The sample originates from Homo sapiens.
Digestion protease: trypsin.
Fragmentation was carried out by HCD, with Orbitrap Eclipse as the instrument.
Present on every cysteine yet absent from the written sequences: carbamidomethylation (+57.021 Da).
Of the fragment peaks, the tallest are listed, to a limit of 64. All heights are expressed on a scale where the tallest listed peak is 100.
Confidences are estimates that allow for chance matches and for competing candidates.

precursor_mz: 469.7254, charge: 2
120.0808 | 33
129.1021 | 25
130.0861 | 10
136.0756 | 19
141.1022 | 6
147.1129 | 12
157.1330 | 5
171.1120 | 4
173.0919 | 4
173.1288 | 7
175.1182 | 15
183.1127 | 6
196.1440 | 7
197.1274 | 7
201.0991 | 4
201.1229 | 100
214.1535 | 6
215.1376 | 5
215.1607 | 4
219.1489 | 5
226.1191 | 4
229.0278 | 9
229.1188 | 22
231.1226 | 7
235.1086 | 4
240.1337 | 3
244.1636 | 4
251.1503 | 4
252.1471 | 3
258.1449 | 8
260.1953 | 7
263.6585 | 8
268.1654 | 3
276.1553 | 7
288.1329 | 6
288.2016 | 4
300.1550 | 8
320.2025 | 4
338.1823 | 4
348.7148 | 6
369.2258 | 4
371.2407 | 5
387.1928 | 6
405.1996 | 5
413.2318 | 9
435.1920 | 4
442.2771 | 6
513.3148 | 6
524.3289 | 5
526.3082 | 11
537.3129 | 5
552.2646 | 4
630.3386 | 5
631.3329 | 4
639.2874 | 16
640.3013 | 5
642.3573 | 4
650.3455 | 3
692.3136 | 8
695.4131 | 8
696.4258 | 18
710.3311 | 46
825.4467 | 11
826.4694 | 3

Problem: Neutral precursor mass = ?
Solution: The m/z less the proton mass (1.00728), all multiplied by 2, is 937.436 Da.

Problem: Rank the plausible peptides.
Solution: DLASFEEK (confident, 99%)

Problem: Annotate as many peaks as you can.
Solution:
ion	m/z
a(2)	201.1229
y(6)	710.3311
imm(F)	120.0808
y(1)-H2O	129.1021
b(2)	229.1188
y(5)	639.2874
y(1)	147.1129
y(1)-NH3	130.0861
y(2)-H2O	258.1449
y(6)-H2O	692.3136
b(3)	300.1550
y(2)	276.1553
b(4)	387.1928
y(3)	405.1996
internal SF	235.1086
y(4)	552.2646

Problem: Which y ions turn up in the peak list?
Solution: y1, y2, y3, y4, y5 and y6.

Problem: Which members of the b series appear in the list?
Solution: b2, b3 and b4.

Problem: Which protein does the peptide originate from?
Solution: Guanine nucleotide exchange factor DBS (MCF2L, O15068), residues 393 to 400.